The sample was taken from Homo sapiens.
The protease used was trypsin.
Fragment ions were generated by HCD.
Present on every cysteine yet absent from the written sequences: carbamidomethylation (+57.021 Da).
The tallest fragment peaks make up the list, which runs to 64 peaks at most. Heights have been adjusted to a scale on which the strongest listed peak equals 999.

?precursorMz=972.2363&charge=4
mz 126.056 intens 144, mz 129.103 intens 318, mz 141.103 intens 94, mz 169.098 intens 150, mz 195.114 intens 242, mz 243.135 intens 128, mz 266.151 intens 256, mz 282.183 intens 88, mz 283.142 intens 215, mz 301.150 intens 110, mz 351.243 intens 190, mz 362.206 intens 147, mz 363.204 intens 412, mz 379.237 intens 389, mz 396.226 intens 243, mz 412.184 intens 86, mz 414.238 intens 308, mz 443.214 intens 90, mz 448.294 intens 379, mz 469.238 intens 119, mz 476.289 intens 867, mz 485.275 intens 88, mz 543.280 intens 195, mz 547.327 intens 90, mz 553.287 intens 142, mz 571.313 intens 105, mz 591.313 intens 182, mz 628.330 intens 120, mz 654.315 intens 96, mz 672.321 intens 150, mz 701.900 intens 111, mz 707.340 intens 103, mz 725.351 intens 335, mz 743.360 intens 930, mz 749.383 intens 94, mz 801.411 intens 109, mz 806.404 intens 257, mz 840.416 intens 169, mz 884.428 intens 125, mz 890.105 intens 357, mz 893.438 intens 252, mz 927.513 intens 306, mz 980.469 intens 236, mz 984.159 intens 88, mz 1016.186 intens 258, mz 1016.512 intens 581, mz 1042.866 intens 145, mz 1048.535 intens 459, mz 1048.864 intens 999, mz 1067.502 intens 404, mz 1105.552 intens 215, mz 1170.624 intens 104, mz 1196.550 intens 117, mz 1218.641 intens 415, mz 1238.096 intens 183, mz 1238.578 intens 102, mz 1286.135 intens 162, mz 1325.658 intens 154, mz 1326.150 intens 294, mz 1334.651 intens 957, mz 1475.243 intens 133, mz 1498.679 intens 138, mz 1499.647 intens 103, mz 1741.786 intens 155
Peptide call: N[Deamidated]GKLEEAPPPALPPPPRPVADKDTSNESSSGSATQNTK (0.99)
Modifications: deamidation on N1; Molecular formula: C164H265N47O62; Share of listed intensity explained: 83%; Backbone bonds with an ion: 20 of 37; Protein: Muscarinic acetylcholine receptor M4 (CHRM4, P08173); Location: 269-306; Protein's organism: Homo sapiens
Fragment assignments:
m/z 129.103: y1-H2O
m/z 141.103: internal-AP-CO
m/z 169.098: internal-AP
m/z 195.114: internal-PP
m/z 243.135: internal-LE
m/z 266.151: internal-APP
m/z 282.183: internal-PAL
m/z 283.142: b3-H2O
m/z 301.150: b3
m/z 362.206: y3
m/z 363.204: internal-APPP
m/z 379.237: internal-PPAL
m/z 396.226: b4-H2O
m/z 414.238: b4
m/z 443.214: internal-LEEA
m/z 469.238: b9^2
m/z 476.289: internal-PPPAL
m/z 543.280: b5
m/z 553.287: b11^2
m/z 591.313: y5
m/z 654.315: b6-H2O
m/z 672.321: b6
m/z 725.351: b7-H2O
m/z 743.360: b7
m/z 749.383: y7
m/z 806.404: y8
m/z 840.416: b8
m/z 890.105: y26^3
m/z 893.438: y9
m/z 980.469: y10
m/z 1016.186: y30^3
m/z 1016.512: b10-H2O
m/z 1048.535: y31^3
m/z 1048.864: y31^3+i
m/z 1067.502: y11
m/z 1105.552: b11
m/z 1196.550: y12
m/z 1218.641: b12
m/z 1286.135: y25^2
m/z 1325.658: y26-H2O^2
m/z 1326.150: y26-NH3^2
m/z 1334.651: y26^2
m/z 1475.243: y29^2
m/z 1498.679: y15
m/z 1741.786: y17